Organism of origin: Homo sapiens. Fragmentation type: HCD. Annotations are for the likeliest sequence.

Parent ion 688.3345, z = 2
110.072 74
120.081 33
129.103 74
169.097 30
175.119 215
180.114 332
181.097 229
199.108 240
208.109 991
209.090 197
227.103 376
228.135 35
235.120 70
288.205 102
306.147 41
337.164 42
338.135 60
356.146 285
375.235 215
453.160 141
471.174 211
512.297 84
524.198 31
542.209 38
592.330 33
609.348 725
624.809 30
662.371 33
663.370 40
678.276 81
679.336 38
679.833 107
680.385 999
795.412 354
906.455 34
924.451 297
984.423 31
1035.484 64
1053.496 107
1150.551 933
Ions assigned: 175.119 [y1], 288.205 [y2], 375.235 [y3], 512.297 [y4], 609.348 [y5], 680.385 [y6], 795.412 [y7], 924.451 [y8], 1053.496 [y9], 1150.551 [y10], 662.371 [y6-H2O], 1035.484 [y9-H2O], 208.109 [b2-H2O], 209.090 [b2-NH3], 306.147 [b3-NH3], 678.276 [b6-H2O], 679.336 [precursor-H2O++], 169.097 [AP internal], 199.108 [PE-CO internal], 227.103 [PE internal], 235.120 [PH internal], 338.135 [PEE-H2O internal], 356.146 [PEE internal], 471.174 [PEED internal], 542.209 [PEEDA internal], 110.072 [H immonium]
Top hit: QPPEEDAPHSLR (0.99)
Source protein: Interleukin-1 receptor-associated kinase-like 2 (IRAK2, O43187)